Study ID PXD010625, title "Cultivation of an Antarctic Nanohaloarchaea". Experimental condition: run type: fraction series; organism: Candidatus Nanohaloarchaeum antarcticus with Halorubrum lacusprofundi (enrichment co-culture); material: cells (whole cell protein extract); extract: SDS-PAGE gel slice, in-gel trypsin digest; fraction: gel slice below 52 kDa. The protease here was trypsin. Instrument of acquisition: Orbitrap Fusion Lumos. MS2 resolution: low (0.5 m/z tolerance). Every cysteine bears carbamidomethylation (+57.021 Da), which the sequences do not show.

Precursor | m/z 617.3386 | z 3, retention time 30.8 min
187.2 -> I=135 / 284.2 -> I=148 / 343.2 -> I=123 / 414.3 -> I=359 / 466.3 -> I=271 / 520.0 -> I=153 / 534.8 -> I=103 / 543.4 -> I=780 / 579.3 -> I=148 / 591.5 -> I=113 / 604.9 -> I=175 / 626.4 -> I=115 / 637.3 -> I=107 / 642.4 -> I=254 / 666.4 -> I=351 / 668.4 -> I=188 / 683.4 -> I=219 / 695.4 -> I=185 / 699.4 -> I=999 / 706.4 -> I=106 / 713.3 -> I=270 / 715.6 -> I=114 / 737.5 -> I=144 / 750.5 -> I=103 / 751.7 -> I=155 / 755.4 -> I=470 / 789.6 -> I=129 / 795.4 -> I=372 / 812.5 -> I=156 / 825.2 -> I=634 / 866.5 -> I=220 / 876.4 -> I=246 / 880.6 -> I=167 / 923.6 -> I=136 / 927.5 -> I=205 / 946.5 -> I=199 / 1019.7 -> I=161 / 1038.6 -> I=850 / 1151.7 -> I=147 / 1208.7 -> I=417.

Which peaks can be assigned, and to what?
343.2 = y(3); 414.3 = y(4); 543.4 = y(5); 642.4 = y(6); 699.4 = y(7); 812.5 = y(8); 927.5 = y(9); 668.4 = b(6); 755.4 = b(7); 923.6 = b(9); 1038.6 = b(10); 520.0 = b(10)^2; 1151.7 = b(11); 1208.7 = b(12); 604.9 = b(12)^2; 737.5 = b(7)-18

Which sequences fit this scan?
KPLETVSPADLGVEAAPR
Probability correct: 0.99
Lower-ranked matches: none in contention

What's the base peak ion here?
That's y(7) at m/z 699.4, in other words the last 7 residues (GVEAAPR), charge 1+.

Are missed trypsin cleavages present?
No missed sites.